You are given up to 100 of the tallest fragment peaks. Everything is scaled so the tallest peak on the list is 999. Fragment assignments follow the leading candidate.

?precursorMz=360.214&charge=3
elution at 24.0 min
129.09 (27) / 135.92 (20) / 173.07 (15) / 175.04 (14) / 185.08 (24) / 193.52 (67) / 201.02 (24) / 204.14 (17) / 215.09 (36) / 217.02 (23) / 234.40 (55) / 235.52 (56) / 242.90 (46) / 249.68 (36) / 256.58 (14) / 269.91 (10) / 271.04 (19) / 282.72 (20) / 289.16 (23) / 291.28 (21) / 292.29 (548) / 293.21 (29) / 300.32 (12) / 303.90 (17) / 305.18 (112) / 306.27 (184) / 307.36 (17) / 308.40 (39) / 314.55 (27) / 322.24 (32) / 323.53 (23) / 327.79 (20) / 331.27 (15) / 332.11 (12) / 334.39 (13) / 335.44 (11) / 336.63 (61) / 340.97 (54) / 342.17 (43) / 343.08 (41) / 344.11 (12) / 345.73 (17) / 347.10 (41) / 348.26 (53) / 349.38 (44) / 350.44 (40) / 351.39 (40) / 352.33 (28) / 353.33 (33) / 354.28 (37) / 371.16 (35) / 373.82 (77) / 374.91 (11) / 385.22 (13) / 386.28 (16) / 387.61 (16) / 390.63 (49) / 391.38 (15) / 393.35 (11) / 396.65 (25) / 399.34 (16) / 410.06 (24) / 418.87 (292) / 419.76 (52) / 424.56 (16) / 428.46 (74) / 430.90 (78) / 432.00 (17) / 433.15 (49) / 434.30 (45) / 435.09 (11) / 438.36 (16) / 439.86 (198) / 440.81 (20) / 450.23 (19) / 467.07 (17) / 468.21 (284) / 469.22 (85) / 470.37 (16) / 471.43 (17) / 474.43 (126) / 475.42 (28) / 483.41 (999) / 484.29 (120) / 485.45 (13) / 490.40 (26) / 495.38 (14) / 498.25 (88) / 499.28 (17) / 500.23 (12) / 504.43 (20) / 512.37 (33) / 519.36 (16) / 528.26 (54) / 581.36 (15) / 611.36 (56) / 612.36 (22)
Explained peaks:
305.18: y3
306.27: b5^2
418.87: y7^2
468.21: y4
469.22: y4+i
474.43: y8-18^2
483.41: y8^2
498.25: b4
499.28: b4+i
611.36: b5
612.36: b5+i
Top candidate: IERVIYTGK
Conf.: 0.99
Modified residues: none
Cleavages seen: 5 of 8
Species: Homo sapiens
Order not shown by the fragments: R3-V4, T7-K9

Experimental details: The proteins were cleaved with trypsin. MS/MS on LTQ Orbitrap Elite, fragmentation by CID. Fragment tolerance: 0.5 m/z.